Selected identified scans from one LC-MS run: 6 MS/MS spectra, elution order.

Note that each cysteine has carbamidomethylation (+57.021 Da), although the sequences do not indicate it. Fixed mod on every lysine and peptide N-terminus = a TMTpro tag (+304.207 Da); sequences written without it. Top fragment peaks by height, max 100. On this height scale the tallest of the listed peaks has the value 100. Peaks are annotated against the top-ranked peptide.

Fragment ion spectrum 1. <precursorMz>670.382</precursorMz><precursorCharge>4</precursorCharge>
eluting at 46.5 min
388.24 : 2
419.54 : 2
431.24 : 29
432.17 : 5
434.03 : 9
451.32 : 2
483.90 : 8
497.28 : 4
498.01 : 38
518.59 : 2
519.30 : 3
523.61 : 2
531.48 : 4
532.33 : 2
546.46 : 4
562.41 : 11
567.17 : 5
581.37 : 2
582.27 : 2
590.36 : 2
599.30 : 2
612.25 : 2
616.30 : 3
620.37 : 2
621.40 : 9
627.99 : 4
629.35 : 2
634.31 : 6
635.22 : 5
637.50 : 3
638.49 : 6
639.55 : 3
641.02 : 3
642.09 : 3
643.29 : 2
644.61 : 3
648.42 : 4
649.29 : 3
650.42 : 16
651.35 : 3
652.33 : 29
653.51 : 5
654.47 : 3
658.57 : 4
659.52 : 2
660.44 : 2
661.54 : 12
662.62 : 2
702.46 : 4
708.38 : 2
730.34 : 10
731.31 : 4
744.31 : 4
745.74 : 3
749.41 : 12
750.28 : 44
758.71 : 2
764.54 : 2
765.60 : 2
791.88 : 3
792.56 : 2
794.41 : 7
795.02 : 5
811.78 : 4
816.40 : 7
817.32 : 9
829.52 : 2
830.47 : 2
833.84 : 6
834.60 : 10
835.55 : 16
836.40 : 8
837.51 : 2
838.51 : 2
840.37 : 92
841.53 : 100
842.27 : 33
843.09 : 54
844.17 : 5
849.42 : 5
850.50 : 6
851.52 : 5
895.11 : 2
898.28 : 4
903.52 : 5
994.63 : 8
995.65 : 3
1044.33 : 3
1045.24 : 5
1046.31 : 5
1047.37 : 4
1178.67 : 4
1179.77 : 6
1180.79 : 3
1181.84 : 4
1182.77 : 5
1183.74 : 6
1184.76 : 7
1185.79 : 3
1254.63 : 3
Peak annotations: y4 431.24; y7 +PSD 730.34; y14(2+) 843.09; y14(3+) 562.41; y16(3+) +KQ 749.41; b3 +EKQ 994.63; b10(3+) 650.42; b16(3+) 835.55; b2(2+) or b1 434.03; b3(2+) or y12(3+) 498.01; b13(3+) or b9-H2O(2+) 750.28; y4+i 432.17; y7+i 731.31; b3+i 995.65
Leading candidate: EKQPPSGPSKPSDGQAR
Certainty: high
Molecular formula: C97[13C]21H195N27[15N]6O36
Cleavages seen: 5 of 16
Neutral mass: 2677.499 Da
Stretches of unproven order: K2-Q3, P4-K10, P11-D13, G14-A16

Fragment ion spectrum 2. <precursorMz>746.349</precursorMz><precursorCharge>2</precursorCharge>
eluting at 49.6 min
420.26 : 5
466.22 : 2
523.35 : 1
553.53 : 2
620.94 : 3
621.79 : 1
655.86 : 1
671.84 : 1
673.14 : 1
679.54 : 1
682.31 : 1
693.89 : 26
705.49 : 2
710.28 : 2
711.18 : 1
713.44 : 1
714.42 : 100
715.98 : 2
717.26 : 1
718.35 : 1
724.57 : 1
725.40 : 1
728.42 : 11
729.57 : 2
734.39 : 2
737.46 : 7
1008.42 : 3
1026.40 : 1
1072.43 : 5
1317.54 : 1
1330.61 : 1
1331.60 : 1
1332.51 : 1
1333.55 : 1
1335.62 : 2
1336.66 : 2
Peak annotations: y8 1072.43; b1 +D 420.26; b6-H2O 1008.42
Leading candidate: DGLM[Oxidation]CEQYR
Certainty: fairly high
Molecular formula: C55[13C]7H99N15[15N]2O21S2
Cleavages seen: 1 of 8
Neutral mass: 1490.683 Da
Stretches of unproven order: G2-R9

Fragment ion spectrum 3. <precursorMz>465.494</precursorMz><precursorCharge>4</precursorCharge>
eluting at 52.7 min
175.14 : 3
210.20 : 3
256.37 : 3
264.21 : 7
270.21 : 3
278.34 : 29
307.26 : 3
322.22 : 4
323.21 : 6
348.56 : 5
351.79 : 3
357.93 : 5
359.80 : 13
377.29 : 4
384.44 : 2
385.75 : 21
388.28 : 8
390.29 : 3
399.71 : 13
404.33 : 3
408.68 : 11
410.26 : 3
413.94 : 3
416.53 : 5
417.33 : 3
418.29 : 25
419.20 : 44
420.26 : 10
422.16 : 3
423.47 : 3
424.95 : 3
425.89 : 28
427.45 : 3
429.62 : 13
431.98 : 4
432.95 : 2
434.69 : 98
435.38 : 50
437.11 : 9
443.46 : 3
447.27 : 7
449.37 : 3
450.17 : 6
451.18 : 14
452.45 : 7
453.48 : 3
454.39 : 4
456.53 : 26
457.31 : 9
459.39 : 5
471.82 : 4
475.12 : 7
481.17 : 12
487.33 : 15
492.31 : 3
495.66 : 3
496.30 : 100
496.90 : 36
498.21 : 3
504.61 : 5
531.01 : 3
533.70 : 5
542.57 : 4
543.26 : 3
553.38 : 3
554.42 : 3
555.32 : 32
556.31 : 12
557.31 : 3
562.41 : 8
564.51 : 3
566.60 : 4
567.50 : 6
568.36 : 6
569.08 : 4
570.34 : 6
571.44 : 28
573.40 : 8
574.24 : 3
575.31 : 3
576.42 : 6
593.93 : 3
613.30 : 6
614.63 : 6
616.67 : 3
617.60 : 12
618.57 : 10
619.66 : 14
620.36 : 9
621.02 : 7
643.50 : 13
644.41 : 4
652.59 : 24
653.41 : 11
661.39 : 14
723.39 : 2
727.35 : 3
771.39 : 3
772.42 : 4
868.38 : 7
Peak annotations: y1 +R 175.14; y2 +F 322.22; y3 +P 419.20; y5 +GH 613.30; y7 +GT 771.39; y8 +P 868.38; y8(2+) 434.69; y11(2+) +GTD 571.44; b1 +L 418.29; b2 +H 555.32; b2(2+) 278.34; b3(2+) +Y 359.80; b6(2+) +GTD 496.30; b10(2+) 652.59; y8-H2O(2+) 425.89; b10-H2O(2+) 643.50; b11(3+) or y13(3+) 481.17; y3+i 420.26
Leading candidate: LHYGTDPGTGHPFR
Certainty: high
Molecular formula: C78[13C]7H124N22[15N]2O23
Cleavages seen: 10 of 13
Neutral mass: 1857.947 Da
Stretches of unproven order: G4-D6, G8-T9

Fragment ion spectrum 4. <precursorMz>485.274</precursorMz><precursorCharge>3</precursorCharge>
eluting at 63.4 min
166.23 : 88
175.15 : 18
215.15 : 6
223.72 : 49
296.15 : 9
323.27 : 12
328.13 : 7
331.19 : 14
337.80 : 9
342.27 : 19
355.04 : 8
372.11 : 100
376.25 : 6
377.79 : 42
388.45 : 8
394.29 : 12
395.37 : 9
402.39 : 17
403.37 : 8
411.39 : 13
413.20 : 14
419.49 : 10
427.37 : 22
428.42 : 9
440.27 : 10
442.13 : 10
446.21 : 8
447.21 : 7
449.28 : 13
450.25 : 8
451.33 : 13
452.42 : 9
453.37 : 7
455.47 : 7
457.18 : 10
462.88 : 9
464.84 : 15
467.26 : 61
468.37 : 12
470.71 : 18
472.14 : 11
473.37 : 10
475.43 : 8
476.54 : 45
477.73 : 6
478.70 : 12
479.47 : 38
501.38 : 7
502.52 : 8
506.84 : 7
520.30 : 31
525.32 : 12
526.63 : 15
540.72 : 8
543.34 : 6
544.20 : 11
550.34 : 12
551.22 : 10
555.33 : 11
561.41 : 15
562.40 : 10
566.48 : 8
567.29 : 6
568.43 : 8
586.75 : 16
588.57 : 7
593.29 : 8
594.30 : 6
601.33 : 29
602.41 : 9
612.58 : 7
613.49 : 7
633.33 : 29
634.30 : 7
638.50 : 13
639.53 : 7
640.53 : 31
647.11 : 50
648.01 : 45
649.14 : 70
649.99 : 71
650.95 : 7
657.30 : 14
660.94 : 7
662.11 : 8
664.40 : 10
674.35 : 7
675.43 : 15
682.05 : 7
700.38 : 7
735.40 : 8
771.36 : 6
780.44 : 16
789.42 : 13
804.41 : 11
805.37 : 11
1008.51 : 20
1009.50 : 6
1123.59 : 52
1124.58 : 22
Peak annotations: y1 +R 175.15; y2 +R 331.19; y2(2+) 166.23; y3 +D 446.21; y3(2+) 223.72; y4 +D 561.41; y5 +L 674.35; y5(2+) 337.80; y6(2+) +F 411.39; b2 +NT 520.30; b3 +L 633.33; b4 +F 780.44; b6 +LD 1008.51; b7 +D 1123.59; b8(2+) +R 640.53; y4-H2O 543.34; y4-NH3 544.20; y5-NH3 657.30; y6-NH3 804.41; precursor-H2O(3+) 479.47; b3+i 634.30; b6+i 1009.50; b7+i 1124.58
Leading candidate: NTLFLDDRR
Certainty: high
Molecular formula: C57[13C]7H105N17[15N]2O19
Cleavages seen: 7 of 8
Neutral mass: 1452.800 Da
Stretches of unproven order: N1-T2

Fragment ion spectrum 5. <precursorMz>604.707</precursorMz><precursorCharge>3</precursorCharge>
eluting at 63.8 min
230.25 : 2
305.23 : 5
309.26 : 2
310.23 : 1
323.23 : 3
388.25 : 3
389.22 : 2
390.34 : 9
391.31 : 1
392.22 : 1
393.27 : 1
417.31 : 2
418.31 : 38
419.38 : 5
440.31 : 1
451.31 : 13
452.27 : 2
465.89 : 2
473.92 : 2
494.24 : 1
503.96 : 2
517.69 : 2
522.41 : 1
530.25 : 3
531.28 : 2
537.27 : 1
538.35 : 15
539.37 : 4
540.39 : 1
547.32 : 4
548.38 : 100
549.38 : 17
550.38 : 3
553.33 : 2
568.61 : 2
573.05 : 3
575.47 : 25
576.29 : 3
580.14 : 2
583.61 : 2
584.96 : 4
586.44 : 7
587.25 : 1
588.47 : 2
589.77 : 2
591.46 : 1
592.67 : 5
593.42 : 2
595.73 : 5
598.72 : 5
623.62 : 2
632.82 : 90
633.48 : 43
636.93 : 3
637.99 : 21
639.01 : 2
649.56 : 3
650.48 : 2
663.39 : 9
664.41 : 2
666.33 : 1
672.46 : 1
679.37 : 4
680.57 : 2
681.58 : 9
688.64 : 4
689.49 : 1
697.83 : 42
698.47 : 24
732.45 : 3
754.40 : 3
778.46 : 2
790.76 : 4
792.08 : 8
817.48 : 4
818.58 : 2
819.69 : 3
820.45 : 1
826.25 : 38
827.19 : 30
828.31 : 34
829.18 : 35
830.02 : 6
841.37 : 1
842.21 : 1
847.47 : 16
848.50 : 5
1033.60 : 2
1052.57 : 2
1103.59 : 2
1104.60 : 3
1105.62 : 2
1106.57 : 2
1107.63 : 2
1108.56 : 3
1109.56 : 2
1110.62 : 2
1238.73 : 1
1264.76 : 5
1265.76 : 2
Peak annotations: y1 +K 451.31; y2 +P 548.38; y3 +D 663.39; y4 +D 778.46; y6(2+) +SK 649.56; y7(2+) +P 697.83; b1 +I 418.31; b5(2+) 575.47; b6 +D 1264.76; b6(2+) 632.82; b7(2+) +P 681.58; a1 390.34; b1+i 419.38; y1+i 452.27; y2+i 549.38; y3+i 664.41; b6+i 1265.76
Leading candidate: IPSKDDPK
Certainty: high
Molecular formula: C63[13C]21H141N13[15N]6O23
Cleavages seen: 6 of 7
Neutral mass: 1811.099 Da
Stretches of unproven order: S3-K4

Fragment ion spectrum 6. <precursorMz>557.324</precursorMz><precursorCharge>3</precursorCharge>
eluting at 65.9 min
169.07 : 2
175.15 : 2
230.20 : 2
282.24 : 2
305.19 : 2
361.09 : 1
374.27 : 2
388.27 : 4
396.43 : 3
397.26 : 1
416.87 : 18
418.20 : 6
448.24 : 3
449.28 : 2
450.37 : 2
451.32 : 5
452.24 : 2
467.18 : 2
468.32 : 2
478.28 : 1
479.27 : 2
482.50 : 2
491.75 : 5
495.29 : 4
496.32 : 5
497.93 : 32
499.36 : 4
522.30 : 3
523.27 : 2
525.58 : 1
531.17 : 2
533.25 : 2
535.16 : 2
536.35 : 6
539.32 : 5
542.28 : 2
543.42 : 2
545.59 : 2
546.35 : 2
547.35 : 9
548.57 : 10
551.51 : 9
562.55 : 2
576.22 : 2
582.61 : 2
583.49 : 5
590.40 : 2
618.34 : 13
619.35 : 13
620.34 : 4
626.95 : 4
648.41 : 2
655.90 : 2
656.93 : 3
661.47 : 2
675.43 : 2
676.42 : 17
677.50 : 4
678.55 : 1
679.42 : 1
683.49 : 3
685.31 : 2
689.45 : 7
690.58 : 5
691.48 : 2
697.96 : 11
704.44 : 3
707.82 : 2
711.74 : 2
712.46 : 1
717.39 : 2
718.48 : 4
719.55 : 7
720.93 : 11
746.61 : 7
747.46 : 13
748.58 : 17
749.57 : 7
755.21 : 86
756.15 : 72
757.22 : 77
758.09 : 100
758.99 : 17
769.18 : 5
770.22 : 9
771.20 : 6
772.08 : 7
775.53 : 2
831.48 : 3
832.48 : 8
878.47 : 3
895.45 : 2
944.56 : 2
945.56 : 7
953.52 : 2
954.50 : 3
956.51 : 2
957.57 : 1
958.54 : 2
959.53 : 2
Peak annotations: y6(2+) 497.93; y8(2+) +EE 626.95; b2 +LE 547.35; b3 +E 676.42; b4 +A 747.46; b5 +M 878.47; b8(2+) +ANK 748.58; precursor-H2O(3+) 551.51; b3+i 677.50
Leading candidate: LEEAMANKR
Certainty: fairly high
Molecular formula: C59[13C]14H126N16[15N]4O21S
Cleavages seen: 6 of 8
Neutral mass: 1668.950 Da
Stretches of unproven order: A6-K8

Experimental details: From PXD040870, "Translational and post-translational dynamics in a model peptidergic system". Taxon: Rattus norvegicus. Sample conditions: strain: Sprague Dawley; material: supraoptic nucleus (neuronal cell bodies); group: treatments mixed within TMT plex: control and 48 h water deprivation; fraction: 13. For digestion, trypsin was used. Spectra were recorded on Orbitrap Fusion Lumos using CID fragmentation. Fragments were measured at unit resolution, so match them within 0.5 m/z.